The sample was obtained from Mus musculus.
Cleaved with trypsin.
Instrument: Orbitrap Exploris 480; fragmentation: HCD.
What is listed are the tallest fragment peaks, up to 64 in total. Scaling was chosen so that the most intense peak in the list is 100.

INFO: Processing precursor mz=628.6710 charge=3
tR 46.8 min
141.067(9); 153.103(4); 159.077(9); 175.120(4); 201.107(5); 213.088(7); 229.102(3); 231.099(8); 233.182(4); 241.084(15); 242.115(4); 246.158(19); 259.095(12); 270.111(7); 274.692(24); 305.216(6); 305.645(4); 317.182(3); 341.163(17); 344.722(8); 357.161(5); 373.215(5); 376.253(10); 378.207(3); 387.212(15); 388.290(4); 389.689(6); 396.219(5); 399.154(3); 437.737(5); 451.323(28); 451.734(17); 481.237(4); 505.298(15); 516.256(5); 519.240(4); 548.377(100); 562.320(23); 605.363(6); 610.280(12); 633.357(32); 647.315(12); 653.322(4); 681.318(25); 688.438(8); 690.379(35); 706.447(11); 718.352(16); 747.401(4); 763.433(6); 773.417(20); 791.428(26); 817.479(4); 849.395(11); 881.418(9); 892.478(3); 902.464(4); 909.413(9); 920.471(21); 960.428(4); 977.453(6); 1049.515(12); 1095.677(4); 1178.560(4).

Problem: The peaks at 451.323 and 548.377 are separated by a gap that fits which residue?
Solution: Observed difference: 97.054. Matching residue: proline (P). Residue mass: 97.053.

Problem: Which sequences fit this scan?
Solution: [TMTpro]-AEGAGTEEEGTPK[TMTpro] (prob. 0.99)

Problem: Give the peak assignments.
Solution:
- int(GT-H2O), 141.067
- int(GT), 159.077
- int(TE-H2O), 213.088
- int(TE), 231.099
- int(EE-H2O), 241.084
- int(EE), 259.095
- y2++, 274.692
- tag ion, 305.216
- y4-H2O++, 344.722
- b1+, 376.253
- y1+, 451.323
- b2+, 505.298
- y2+, 548.377
- b3+, 562.320
- a4+, 605.363
- b4+, 633.357
- y4-H2O+, 688.438
- b5+, 690.379
- y4+, 706.447
- a6+, 763.433
- b6-H2O+, 773.417
- b6+, 791.428
- y5-H2O+, 817.479
- a7+, 892.478
- b7-H2O+, 902.464
- b7+, 920.471
- b8+, 1049.515
- b9+, 1178.560

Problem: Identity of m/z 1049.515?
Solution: The signal at m/z 1049.515 corresponds to b8+, namely the first 8 residues (AEGAGTEE), charge 1+.

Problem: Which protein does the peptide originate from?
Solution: Brain acid soluble protein 1 (Basp1, Q91XV3), residues 26 to 38.